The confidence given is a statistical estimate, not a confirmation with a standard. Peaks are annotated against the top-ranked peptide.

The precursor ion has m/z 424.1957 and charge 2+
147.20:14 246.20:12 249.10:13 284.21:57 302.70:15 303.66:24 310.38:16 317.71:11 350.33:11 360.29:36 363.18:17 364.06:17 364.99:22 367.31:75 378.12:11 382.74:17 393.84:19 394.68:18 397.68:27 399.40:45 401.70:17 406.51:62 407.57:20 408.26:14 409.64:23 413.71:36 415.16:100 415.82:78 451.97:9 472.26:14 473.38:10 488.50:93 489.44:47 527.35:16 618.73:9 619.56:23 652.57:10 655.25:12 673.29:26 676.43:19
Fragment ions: 488.50 = y4+; 619.56 = y5+ +M; 310.38 = y5++; 676.43 = y6+ +G; 367.31 = y7++ +G; 360.29 = b5+; 673.29 = b8+ +GQQ; 399.40 = b6-H2O+; 527.35 = b7-H2O+; 415.16 = p-H2O++
Proposed peptide: GGGGMGQQR (prob. 0.98)
PTMs: none | Formula: C31H54N14O12S | Monoisotopic mass: 846.3766 Da | Precursor mass error: +0.3 ppm | Explained intensity: 40% | Cleavages seen: 5 of 8 | Order not fixed by the main ion series: G6-Q8

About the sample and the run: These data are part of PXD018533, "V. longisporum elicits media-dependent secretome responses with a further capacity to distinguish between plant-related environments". Biological source: Verticillium longisporum. Recorded for this sample: strain: Vl43; material: culture supernatant (exoproteome); medium: simulated xylem medium; time: 4 days in test medium after 4 days pre-culture. Peptides were produced with trypsin as the protease. Instrument and fragmentation method: LTQ Orbitrap Velos, CID. Fragment masses are of low resolution, good to about 0.5 m/z.